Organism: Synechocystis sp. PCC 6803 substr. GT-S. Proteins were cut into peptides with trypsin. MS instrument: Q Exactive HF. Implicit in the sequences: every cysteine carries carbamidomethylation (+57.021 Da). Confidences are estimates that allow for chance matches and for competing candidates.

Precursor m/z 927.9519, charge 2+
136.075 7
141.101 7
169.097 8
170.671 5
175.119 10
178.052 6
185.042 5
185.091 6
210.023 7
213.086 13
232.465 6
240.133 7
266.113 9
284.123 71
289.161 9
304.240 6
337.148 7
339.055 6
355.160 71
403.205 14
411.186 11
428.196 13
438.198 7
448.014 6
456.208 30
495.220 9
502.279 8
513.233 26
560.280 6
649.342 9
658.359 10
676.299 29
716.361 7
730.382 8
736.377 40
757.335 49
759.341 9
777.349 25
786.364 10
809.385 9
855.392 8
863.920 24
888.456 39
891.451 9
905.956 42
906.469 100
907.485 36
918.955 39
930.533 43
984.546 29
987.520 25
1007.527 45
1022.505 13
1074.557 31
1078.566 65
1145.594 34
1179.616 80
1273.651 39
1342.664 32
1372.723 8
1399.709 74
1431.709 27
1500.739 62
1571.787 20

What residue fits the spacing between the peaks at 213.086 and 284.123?
The distance between the peaks is 71.037, which fits the residue mass of alanine (A), 71.037.

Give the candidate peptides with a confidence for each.
DPAATGYTATGLSFVNNR - near certain

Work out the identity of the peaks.
175.12 y_1 | 289.16 y_2 | 403.21 y_3 | 502.28 y_4 | 649.34 y_5 | 736.38 y_6 | 906.47 y_8 | 1007.53 y_9 | 1078.57 y_10 | 1179.62 y_11 | 1342.66 y_12 | 1399.71 y_13 | 1500.74 y_14 | 1571.79 y_15 | 213.09 b_2 | 284.12 b_3 | 355.16 b_4 | 456.21 b_5 | 513.23 b_6 | 676.30 b_7 | 777.35 b_8 | 888.46 y_8-18 | 266.11 b_3-18 | 337.15 b_4-18 | 438.20 b_5-18 | 495.22 b_6-18 | 759.34 b_8-18 | 185.09 a_2 | 918.96 parent-18^2 | 141.10 internal PA-28 | 169.10 internal PA | 240.13 internal PAA | 136.08 Y immonium

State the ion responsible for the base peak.
The signal at m/z 906.469 is annotated y_8: the last 8 residues (GLSFVNNR), charge 1+.

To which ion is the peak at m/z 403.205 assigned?
Peak m/z 403.205 -> y_3: the last 3 residues (NNR), charge 1+.

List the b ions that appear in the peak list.
b2, b3, b4, b5, b6, b7 and b8.